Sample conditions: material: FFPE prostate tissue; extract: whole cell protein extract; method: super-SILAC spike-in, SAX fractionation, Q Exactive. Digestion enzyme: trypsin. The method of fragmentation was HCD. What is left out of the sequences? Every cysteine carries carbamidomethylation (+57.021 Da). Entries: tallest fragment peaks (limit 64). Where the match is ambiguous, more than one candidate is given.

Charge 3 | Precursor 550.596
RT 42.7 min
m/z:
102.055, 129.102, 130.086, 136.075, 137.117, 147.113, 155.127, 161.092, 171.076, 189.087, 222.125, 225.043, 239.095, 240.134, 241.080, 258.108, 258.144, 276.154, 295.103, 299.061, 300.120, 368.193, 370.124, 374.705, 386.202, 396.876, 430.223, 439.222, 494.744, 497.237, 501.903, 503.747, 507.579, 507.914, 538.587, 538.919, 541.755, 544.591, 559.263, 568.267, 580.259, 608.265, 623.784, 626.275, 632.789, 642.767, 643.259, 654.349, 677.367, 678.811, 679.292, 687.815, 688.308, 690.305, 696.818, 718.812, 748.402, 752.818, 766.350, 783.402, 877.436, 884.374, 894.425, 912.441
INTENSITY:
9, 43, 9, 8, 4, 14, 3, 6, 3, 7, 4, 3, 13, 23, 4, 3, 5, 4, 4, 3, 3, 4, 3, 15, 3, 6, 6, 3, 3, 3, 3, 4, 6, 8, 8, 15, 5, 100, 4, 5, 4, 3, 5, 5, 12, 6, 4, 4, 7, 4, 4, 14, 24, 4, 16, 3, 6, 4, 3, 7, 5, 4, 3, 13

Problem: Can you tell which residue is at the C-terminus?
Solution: K = lysine.

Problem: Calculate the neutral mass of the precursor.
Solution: 1648.766 Da, found by subtracting 1.00728 from the m/z and multiplying the difference by 3.

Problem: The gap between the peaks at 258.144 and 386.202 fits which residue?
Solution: With a residue mass of 128.059, glutamine (Q) matches the gap of 128.058.

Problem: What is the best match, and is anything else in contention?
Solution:
1) EKQEEEEAKCLEK - almost certain

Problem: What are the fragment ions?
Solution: y1 +K (147.113), y2 +E (276.154), y5 +KCL (677.367), y6 +A (748.402), y6^2 (374.705), y7 +E (877.436), y7^2 (439.222), y8^2 +E (503.747), y9^2 +E (568.267), y10^2 +E (632.789), y11^2 +Q (696.818), y12^3 +K (507.579), b2 +EK (258.144), b3 +Q (386.202), b11^2 (687.815), y1-H2O (129.102), y1-NH3 (130.086), y7-H2O^2 (430.223), y8-H2O^2 (494.744), y9-H2O^2 (559.263), y10-H2O^2 (623.784), y11-NH3^2 (688.308), b2-H2O (240.134), b3-H2O (368.193), b4-H2O (497.237), b5-H2O (626.275), b11-H2O^2 (678.811), b11-NH3^2 (679.292), a1 (102.055), prec-H2O^3 (544.591), int QE (258.108), y12^3 iso1 (507.914)